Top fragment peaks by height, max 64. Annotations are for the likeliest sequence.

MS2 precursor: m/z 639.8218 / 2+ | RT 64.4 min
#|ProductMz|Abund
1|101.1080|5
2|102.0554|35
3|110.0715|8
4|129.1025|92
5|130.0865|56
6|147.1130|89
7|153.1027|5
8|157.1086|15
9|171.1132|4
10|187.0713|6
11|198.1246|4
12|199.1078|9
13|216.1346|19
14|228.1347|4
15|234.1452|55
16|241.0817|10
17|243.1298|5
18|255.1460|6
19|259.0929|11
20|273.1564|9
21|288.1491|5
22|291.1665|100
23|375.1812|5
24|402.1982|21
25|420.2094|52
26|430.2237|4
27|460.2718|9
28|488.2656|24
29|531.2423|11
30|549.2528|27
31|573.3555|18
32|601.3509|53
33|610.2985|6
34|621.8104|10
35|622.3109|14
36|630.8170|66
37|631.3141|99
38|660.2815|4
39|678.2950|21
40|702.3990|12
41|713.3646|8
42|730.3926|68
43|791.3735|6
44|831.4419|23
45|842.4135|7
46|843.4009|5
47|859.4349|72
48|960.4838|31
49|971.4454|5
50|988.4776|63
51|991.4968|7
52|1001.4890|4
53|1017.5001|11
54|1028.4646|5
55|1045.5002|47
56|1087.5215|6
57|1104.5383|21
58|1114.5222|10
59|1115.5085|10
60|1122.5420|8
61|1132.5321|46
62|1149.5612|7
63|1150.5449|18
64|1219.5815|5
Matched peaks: 147.1130 is y1 +K | 234.1452 is y2 +S | 291.1665 is y3 +G | 420.2094 is y4 +E | 549.2528 is y5 +E | 678.2950 is y6 +E | 791.3735 is y7 +I | 991.4968 is y9 +SL | 1122.5420 is y10 +M | 288.1491 is b2 +RM | 375.1812 is b3 +S | 488.2656 is b4 +L | 601.3509 is b5 +I | 730.3926 is b6 +E | 859.4349 is b7 +E | 430.2237 is b7^2 | 988.4776 is b8 +E | 1045.5002 is b9 +G | 1132.5321 is b10 +S | 129.1025 is y1-H2O | 130.0865 is y1-NH3 | 216.1346 is y2-H2O | 273.1564 is y3-H2O | 402.1982 is y4-H2O | 531.2423 is y5-H2O | 660.2815 is y6-H2O | 713.3646 is b6-NH3 | 842.4135 is b7-NH3 | 971.4454 is b8-NH3 | 1028.4646 is b9-NH3 | 1114.5222 is b10-H2O | 1115.5085 is b10-NH3 | 460.2718 is a4 | 573.3555 is a5 | 702.3990 is a6 | 831.4419 is a7 | 960.4838 is a8 | 1017.5001 is a9 | 1104.5383 is a10 | 630.8170 is parent-H2O^2 | 631.3141 is parent-NH3^2 | 187.0713 is int(EG) | 241.0817 is int(EE-H2O) | 259.0929 is int(EE) | 101.1080 is immonium K | 102.0554 is immonium E
Proposed sequence: RMSLIEEEGSK (confidence 99%)
Formula: C52H91N15O20S
Explained intensity: 91%
Source protein: Glycogen phosphorylase, liver form (PYGL, P06737)
Protein's organism: Homo sapiens
Neutral mass: 1277.629 Da

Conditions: The sample analysed here came from Homo sapiens. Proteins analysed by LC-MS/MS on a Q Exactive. The protease here was trypsin. Fragmentation mode: HCD.